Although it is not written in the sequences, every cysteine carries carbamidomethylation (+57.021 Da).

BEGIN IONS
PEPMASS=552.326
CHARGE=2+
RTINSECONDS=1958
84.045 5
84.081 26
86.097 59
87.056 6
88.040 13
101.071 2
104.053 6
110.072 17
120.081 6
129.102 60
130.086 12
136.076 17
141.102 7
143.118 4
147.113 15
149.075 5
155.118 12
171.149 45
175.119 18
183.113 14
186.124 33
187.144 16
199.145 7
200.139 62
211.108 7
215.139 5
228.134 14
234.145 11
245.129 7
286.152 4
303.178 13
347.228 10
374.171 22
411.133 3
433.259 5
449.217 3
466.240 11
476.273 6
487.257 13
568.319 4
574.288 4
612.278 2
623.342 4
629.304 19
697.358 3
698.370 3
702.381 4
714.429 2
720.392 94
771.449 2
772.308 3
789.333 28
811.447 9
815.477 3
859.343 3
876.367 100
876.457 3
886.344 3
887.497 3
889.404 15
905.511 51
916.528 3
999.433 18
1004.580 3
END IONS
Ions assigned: 720.39 -> y6, 129.10 -> y1-H2O, 86.10 -> imm L/I, 905.51 -> y8, 171.15 -> a2, 84.08 -> imm K-NH3, 374.17 -> internal-PFE, 147.11 -> y1, 487.26 -> internal-PFEL, 130.09 -> y1-NH3, 234.15 -> y2, 347.23 -> y3, 199.15 -> b2, 476.27 -> y4, 120.08 -> imm F, 84.05 -> imm E-H2O, 702.38 -> y6-H2O, 623.34 -> y5, 574.29 -> internal-PFELS, 887.50 -> y8-H2O, 1004.58 -> y9
Peptide call: VVGKPFELSK
Confidence in the match: near certain, 99%
Modified residues: none
Formula: C52H86N12O14
Source protein: Rab GDP dissociation inhibitor (G4VC26)
Position in protein: 428-437
Protein's organism: Schistosoma mansoni
Order taken from the database: G3-K4
Likely also present: NLSCYYQR (2+, m/z 552.25): 175.12 -> y1, 228.13 -> b2, 303.18 -> y2, 466.24 -> y3, 629.30 -> y4, 789.33 -> y5, 876.37 -> y6

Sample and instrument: Organism of origin: Schistosoma mansoni. The sample: material: esophageal fragment; time: adult, 45 days after mouse infection. Proteolysis was carried out with trypsin.